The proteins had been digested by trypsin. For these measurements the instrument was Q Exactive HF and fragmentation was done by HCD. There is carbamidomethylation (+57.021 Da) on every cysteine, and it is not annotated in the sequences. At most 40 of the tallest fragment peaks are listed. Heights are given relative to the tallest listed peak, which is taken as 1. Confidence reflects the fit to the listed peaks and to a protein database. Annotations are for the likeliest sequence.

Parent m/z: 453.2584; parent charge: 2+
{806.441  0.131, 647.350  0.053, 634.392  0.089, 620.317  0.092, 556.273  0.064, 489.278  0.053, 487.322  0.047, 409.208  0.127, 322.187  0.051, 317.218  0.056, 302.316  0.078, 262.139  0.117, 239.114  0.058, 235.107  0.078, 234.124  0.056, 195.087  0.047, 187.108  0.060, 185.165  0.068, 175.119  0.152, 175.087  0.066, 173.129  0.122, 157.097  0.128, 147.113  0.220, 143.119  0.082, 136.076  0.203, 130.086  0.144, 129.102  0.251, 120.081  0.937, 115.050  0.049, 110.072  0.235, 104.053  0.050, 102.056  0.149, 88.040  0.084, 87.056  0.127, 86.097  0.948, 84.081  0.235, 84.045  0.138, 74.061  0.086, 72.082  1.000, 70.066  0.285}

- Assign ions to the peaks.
  147.113  y(1) +K
317.218  y(3) +AV
487.322  y(5) +GL
634.392  y(6) +F
806.441  y(8) +GD
157.097  b(2) +VG
130.086  y(1)-NH3
129.102  a(2)
72.082  V immonium
84.081  K-NH3 immonium
86.097  L/I immonium
88.040  D immonium
120.081  F immonium

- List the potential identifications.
  VGDFGLAVK
Conf.: 0.99

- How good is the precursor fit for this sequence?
  Expected m/z 453.2582; deviation +0.5 ppm.

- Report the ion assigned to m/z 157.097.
  Identity of m/z 157.097: b(2) - the first 2 residues (VG), charge 1+.